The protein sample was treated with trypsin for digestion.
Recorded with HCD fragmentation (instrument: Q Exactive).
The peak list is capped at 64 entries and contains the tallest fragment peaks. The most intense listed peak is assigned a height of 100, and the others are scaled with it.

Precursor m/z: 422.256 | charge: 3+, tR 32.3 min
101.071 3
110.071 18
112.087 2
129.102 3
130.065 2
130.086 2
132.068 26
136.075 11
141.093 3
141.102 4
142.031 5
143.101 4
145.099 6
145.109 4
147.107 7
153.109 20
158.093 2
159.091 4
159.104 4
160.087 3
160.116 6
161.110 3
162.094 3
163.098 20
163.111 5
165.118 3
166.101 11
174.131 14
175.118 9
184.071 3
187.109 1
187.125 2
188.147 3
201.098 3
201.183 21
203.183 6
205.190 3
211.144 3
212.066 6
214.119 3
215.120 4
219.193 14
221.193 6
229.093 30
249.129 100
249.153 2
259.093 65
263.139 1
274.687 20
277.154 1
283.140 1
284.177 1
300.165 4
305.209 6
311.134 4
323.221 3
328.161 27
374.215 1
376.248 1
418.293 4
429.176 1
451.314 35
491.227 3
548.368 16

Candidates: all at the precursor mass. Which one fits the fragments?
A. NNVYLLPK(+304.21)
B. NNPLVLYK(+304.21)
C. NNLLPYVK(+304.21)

A. Series b and y, matched ions: 6 for A, 2 for B and 2 for C.

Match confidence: highly likely
Fragment matches: Imm-Y (136.075) | a2 (201.098) | b2-NH3 (212.066) | b2 (229.093) | y2 2+ (274.687) | a3 (300.165) | tag ion (305.209) | b3-NH3 (311.134) | b3 (328.161) | y1 (451.314) | b4 (491.227) | y2 (548.368)